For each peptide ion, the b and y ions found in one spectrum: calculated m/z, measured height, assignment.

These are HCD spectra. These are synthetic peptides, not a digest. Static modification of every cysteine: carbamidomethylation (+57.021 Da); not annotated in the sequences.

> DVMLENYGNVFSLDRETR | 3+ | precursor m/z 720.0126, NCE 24
215.103 26 b2
346.143 31 b3
459.227 10 b4
588.270 5 b5
647.331 28 y11 2+
702.313 3 b6
728.863 18 y12 2+
785.884 50 y13 2+
850.405 100 y14 2+
865.376 3 b7
906.947 66 y15 2+
972.468 55 y16 2+

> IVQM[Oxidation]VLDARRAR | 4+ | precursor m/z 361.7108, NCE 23
210.470 21 y5 3+
213.160 14 b2
315.201 71 y5 2+
319.530 4 y8 3+
368.542 8 y9 3+
372.715 8 y6 2+
411.228 55 y10 3+
429.257 12 y7 2+
444.251 100 y11 3+
478.791 21 y8 2+
552.309 38 y9 2+
616.338 16 y10 2+

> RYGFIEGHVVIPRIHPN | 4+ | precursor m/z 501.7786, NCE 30
133.061 9 y1
230.114 92 y2
377.193 6 b3
394.568 9 y10 3+
413.575 12 y11 3+
423.751 1 y7 2+
456.590 3 y12 3+
456.919 2 b12 3+
480.257 1 y4
480.738 41 b8 2+
494.284 2 y13 3+
508.953 7 b13 3+
522.819 14 y9 2+
524.262 40 b4
530.272 18 b9 2+
546.647 4 b14 3+
579.806 13 b10 2+
591.349 8 y10 2+
592.334 100 b15 3+
619.859 11 y11 2+
636.358 4 y5
637.346 20 b5
684.381 10 y12 2+
684.875 6 b12 2+
733.410 9 y6
740.923 2 y13 2+
762.925 3 b13 2+
766.388 14 b6
819.467 3 b14 2+
823.410 20 b7
846.494 3 y7
945.563 6 y8
960.469 3 b8
1044.631 2 y9

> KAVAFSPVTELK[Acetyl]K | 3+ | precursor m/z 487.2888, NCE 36
147.113 40 y1
159.113 10 y2 2+
200.139 5 b2
299.208 21 b3
317.218 88 y2
370.245 27 b4
430.302 41 y3
517.313 34 b5
559.345 32 y4
572.324 7 b11 2+
604.345 85 b6
660.393 100 y5
759.461 19 y6
800.466 6 b8
856.514 7 y7

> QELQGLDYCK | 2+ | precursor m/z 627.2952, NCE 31
147.113 18 y1
258.108 31 b2
307.143 44 y2
371.193 21 b3
442.203 3 y7 2+
470.207 39 y3
498.745 1 y8 2+
499.251 1 b4
585.234 38 y4
698.318 12 y5
755.339 100 y6
883.398 17 y7
996.482 44 y8
1107.478 4 b9
1125.525 8 y9

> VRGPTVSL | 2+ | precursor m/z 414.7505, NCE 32
132.102 76 y1
219.134 100 y2
256.177 10 b2
313.198 2 b3
349.203 5 b7 2+
511.299 71 b5
610.367 86 b6
697.399 46 b7

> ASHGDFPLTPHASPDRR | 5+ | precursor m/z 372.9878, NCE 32
159.076 4 b2
166.114 23 y2 2+
175.119 51 y1
234.596 7 b5 2+
272.154 6 y4 2+
280.147 31 y7 3+
296.135 14 b3
312.498 32 y8 3+
315.670 8 y5 2+
331.220 38 y2
346.181 2 y9 3+
351.188 34 y6 2+
353.157 6 b4
411.200 20 b12 3+
416.227 1 y11 3+
419.718 64 y7 2+
446.247 1 y3
468.184 36 b5
468.244 100 y8 2+
518.768 31 y9 2+
543.300 5 y4
575.310 33 y10 2+
615.252 15 b6
623.836 2 y11 2+
630.332 8 y5
701.369 8 y6
838.428 1 y7

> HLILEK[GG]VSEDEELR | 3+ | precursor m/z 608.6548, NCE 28
175.119 5 y1
251.150 23 b2
288.203 7 y2
364.234 9 b3
417.246 3 y3
424.753 14 b6 2+
439.199 2 y7 2+
474.287 9 b7 2+
477.318 10 b4
488.733 3 y8 2+
517.803 2 b8 2+
546.288 8 y4
606.361 19 b5
609.802 6 y9 2+
639.838 3 b10 2+
661.315 22 y5
674.323 2 y10 2+
787.407 11 y12 2+
790.358 20 y6
843.949 3 y13 2+
848.499 10 b6
877.390 100 y7
947.567 4 b7
976.458 22 y8
1218.596 2 y9
1347.639 2 y10

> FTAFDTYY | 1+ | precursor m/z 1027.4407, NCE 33
182.081 15 y1
249.123 100 b2
320.160 62 b3
345.145 62 y2
446.192 10 y3
467.229 12 b4
582.256 18 b5
683.304 20 b6